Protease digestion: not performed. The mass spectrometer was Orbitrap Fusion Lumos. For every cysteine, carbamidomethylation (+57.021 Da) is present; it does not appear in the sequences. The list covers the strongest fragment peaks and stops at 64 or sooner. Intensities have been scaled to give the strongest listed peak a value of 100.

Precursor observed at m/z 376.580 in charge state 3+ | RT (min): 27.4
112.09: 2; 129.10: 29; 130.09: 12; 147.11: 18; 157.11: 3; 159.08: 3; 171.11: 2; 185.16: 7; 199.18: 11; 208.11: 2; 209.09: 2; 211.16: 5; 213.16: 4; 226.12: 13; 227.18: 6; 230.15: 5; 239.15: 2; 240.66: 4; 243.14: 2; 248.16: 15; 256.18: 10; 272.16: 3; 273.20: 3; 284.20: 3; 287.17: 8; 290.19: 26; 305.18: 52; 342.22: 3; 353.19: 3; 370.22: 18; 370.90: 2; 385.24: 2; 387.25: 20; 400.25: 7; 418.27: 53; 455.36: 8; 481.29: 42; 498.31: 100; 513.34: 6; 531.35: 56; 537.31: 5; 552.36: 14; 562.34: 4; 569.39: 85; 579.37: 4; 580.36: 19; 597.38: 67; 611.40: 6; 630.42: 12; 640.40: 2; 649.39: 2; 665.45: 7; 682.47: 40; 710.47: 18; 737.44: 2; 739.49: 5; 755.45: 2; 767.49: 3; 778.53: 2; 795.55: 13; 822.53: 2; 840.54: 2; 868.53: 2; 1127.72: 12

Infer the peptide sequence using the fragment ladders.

At charge 3+, a precursor m/z of 376.580 gives a neutral mass of 1126.718 Da.

y ladder (C-terminus first), start = water + proton (19.018):
y1 147.11: +128.09 = K
y2 248.16: +101.05 = T
y3 305.18: +57.02 = G
y4 418.27: +113.09 = L/I
y5 531.35: +113.08 = L/I
y6 630.42: +99.07 = V
From the final y ion to the whole peptide (MH+): 497.31 = a gap, left open

From a start of one proton (1.007), the b ions read from the N-terminal end:
b2 256.18: +255.17 = perhaps R + V (order unknown)
b3 370.22: +114.04 = N
b4 498.31: +128.09 = K
b5 597.38: +99.07 = V
b6 710.47: +113.09 = L/I

These singly charged ions give only part of the sequence: [255.17]NKVLLGTK. Any L could be I.

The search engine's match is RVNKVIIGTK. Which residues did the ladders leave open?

255.17 Da is RV, whose residues add up to 255.170.
Its calculated mass is 1126.719 Da, and the precursor gives 1126.718.

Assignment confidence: very strong
Annotation: 147.11 y1; 248.16 y2; 305.18 y3; 418.27 y4; 531.35 y5; 630.42 y6; 256.18 b2; 370.22 b3; 498.31 b4; 597.38 b5; 710.47 b6; 129.10 y1-H2O; 130.09 y1-NH3; 230.15 y2-H2O; 287.17 y3-H2O; 400.25 y4-H2O; 513.34 y5-H2O; 239.15 b2-NH3; 353.19 b3-NH3; 481.29 b4-NH3; 240.66 b4-H2O++; 579.37 b5-H2O; 580.36 b5-NH3; 290.19 b5-H2O++; 342.22 a3; 569.39 a5; 682.47 a6; 370.90 precursor-NH3+++; 1127.72 precursor; 159.08 int. GT; 171.11 int. IG; 185.16 int. VI-CO; 199.18 int. II-CO; 213.16 int. VI; 227.18 int. II; 243.14 int. NK; 272.16 int. IGT; 284.20 int. IIG; 385.24 int. IIGT; 112.09 Imm-R-NH3